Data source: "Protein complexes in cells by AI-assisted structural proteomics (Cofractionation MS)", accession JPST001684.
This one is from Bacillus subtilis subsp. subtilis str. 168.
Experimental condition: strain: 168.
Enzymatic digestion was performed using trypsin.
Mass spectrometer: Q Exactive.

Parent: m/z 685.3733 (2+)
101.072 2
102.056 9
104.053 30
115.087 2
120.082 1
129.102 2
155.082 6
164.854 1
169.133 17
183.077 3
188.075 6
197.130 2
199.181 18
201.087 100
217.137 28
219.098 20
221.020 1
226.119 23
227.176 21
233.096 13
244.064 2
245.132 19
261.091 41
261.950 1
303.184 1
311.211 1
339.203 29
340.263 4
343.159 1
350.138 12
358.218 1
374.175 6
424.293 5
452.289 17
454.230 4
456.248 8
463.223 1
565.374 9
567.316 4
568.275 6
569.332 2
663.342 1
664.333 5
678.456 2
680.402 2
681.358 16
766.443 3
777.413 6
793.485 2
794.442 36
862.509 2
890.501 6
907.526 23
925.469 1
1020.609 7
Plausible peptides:
1. LLNDPQLILMEA (prob. 99%)
Formula: C61H104N14O19S
Theoretical neutral mass: 1368.7323 Da
Intensity explained: 88%
Backbone bonds with an ion: 7 of 11
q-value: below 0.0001
Protein match: Dihydrolipoyllysine-residue acetyltransferase component of pyruvate dehydrogenase complex (pdhC, P21883)
Location: 431-442
Measured neutral mass: 1368.732 Da
Order not shown by the fragments: N3-D4, P5-Q6, E11-A12
Fragment matches:
y2: 219.098
y3: 350.138
y4: 463.223
b2: 227.176
b4: 456.248
b6: 681.358
b7: 794.442
b8: 907.526
b9: 1020.609
y2-H2O: 201.087
b6-H2O: 663.342
b6-NH3: 664.333
b7-NH3: 777.413
b8-NH3: 890.501
a2: 199.181
a7: 766.443
int. LM-CO: 217.137
int. PQ: 226.119
int. ME-CO: 233.096
int. LM: 245.132
int. ME: 261.091
int. PQL: 339.203
int. LIL: 340.263
int. LND: 343.159
int. ILM: 358.218
int. LME: 374.175
int. PQLI: 452.289
int. DPQL: 454.230
int. PQLIL: 565.374
Imm-Q: 101.072
Imm-E: 102.056
Imm-M: 104.053